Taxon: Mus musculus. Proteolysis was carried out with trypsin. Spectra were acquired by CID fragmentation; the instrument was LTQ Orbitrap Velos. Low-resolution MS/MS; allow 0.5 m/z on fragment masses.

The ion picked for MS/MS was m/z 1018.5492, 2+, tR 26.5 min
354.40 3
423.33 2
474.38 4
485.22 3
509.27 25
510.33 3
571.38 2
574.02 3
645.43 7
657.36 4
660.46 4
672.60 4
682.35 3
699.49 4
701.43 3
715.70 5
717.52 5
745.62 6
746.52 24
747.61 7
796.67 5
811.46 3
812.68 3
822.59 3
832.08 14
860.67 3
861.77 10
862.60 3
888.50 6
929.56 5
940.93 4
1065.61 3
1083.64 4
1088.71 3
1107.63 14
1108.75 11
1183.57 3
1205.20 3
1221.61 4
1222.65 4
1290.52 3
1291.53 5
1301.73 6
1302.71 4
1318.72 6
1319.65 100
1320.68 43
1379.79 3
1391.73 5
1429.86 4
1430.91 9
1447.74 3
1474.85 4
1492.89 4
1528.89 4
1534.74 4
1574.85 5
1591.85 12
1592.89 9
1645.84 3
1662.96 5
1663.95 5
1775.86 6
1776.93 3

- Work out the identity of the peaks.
  509.27: y4, 645.43: y5, 746.52: y6, 861.77: y7, 1107.63: y9, 1222.65: y10, 1319.65: y11, 660.46: y11 2+, 1447.74: y12, 1534.74: y13, 1591.85: y14, 1662.96: y15, 832.08: y15 2+, 1775.86: y16, 888.50: y16 2+, 717.52: b7, 929.56: b9, 1290.52: b12, 1391.73: b13, 1301.73: y11-H2O, 1429.86: y12-H2O, 1430.91: y12-NH3, 1574.85: y14-NH3, 1645.84: y15-NH3, 571.38: b6-H2O, 699.49: b7-H2O, 474.38: a5, 510.33: y4 isotope, 747.61: y6 isotope, 862.60: y7 isotope, 1108.75: y9 isotope, 1320.68: y11 isotope, 1592.89: y14 isotope, 1663.95: y15 isotope, 1776.93: y16 isotope

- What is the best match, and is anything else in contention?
    FILAGSQPDVFDTK[Label:13C(6)15N(2)]PQEK[Label:13C(6)15N(2)] | 99%

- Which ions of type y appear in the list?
  y4, y5, y6, y7, y9, y10, y11, y12, y13, y14, y15 and y16.

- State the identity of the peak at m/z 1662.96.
  Assignment for m/z 1662.96: y15, i.e. the last 15 residues (AGSQPDVFDTKPQEK), charge 1+.

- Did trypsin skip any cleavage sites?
  No site was missed.